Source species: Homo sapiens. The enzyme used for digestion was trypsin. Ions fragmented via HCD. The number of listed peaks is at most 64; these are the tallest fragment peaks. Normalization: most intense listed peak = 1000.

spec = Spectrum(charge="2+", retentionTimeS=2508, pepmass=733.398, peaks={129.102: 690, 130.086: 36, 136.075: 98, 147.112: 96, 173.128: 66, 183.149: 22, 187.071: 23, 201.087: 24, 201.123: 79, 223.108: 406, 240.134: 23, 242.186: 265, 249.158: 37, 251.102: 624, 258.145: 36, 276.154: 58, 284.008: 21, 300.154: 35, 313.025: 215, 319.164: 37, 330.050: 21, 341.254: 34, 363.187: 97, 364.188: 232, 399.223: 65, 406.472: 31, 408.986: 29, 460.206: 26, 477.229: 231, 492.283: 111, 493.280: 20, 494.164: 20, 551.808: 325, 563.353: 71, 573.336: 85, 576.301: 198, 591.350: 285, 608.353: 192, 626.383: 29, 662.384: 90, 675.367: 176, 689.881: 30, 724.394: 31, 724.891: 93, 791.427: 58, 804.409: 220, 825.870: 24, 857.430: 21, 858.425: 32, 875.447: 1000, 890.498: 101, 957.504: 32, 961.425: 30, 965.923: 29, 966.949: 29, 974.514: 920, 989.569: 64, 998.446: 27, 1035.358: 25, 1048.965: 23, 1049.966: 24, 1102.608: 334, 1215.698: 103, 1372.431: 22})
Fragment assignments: 147.11 = y1, 276.15 = y2, 363.19 = y3, 477.23 = y4, 576.30 = y5, 675.37 = y6, 804.41 = y7, 875.45 = y8, 974.51 = y9, 1102.61 = y10, 551.81 = y10++, 1215.70 = y11, 608.35 = y11++, 689.88 = y12++, 251.10 = b2, 364.19 = b3, 492.28 = b4, 591.35 = b5, 662.38 = b6, 791.43 = b7, 890.50 = b8, 989.57 = b9, 129.10 = y1-H2O, 130.09 = y1-NH3, 258.15 = y2-H2O, 460.21 = y4-NH3, 857.43 = y8-H2O, 858.43 = y8-NH3, 573.34 = b5-H2O, 223.11 = a2, 563.35 = a5, 724.39 = precursor-H2O++, 724.89 = precursor-NH3++, 201.09 = internal AE, 242.19 = internal LK, 300.15 = internal VAE, 341.25 = internal LKV, 399.22 = internal VAEV, 136.08 = Imm-Y
Ranked matches:
- SYLKVAEVVNSEK [0.99]
Monoisotopic mass: 1464.7824 Da
From protein: Dedicator of cytokinesis protein 10 (DOCK10, Q96BY6)
Location: 1859-1871
Observed mass: 1464.781 Da
Order not fixed by the main ion series: none